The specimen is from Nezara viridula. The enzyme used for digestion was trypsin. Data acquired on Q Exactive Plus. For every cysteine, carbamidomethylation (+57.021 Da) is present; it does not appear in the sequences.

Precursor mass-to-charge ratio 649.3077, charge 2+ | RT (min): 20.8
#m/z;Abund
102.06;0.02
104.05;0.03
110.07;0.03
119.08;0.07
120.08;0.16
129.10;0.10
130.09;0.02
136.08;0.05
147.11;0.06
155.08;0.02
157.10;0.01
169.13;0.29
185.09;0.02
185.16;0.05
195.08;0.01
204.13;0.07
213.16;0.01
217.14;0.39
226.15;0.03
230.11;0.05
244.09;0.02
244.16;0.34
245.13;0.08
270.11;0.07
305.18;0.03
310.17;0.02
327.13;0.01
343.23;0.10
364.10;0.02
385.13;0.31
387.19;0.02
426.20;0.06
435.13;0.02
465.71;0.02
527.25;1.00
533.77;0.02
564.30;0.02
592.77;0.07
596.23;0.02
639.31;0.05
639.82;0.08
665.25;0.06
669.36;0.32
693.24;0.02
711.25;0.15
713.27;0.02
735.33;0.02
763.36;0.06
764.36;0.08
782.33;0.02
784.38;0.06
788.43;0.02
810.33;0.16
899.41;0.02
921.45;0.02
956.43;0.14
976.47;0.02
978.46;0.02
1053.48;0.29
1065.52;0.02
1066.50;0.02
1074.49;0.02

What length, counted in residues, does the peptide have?
Peptide length = 12 residues.

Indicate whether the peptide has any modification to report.
No, nothing to report.

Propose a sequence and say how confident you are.
IMPGDDPNDVPK
Assignment confidence: 0.99
Not ruled out: none found

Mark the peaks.
* 104.05 = imm(M)
* 129.10 = y1-18
* 130.09 = y1-17
* 147.11 = y1
* 155.08 = int. PG
* 217.14 = a2
* 226.15 = y2-18
* 244.16 = y2
* 245.13 = b2
* 270.11 = int. PGD
* 327.13 = int. DPN
* 343.23 = y3
* 385.13 = int. PGDD
* 426.20 = int. PNDV
* 527.25 = y10^2+
* 592.77 = y11^2+
* 596.23 = int. PGDDPN
* 669.36 = y6
* 784.38 = y7
* 899.41 = y8
* 956.43 = y9
* 1053.48 = y10

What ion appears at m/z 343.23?
Assignment for m/z 343.23: y3, i.e. the last 3 residues (VPK), charge 1+.